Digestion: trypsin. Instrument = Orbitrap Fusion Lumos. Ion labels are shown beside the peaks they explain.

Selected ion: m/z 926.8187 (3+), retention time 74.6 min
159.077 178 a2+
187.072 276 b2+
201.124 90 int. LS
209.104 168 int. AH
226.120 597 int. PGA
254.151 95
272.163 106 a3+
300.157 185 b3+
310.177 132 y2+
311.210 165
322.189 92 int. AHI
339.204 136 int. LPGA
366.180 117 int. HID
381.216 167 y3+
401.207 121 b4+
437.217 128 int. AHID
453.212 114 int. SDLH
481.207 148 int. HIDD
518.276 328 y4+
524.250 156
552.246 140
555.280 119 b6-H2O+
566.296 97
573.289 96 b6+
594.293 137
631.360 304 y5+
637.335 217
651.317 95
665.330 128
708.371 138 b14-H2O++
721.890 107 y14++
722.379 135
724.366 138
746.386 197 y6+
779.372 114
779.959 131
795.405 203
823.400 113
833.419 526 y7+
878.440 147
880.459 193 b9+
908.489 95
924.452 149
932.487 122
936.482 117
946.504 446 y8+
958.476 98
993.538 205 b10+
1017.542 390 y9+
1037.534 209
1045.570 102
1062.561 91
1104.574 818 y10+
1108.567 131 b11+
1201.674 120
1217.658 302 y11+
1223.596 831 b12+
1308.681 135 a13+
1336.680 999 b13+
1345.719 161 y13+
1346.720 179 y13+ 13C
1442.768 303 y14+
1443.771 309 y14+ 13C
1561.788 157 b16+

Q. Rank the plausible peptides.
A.
#1 DALTTAVAHIDDLPGALSALSDLHAYK - 99%

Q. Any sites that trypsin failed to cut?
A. No site was missed.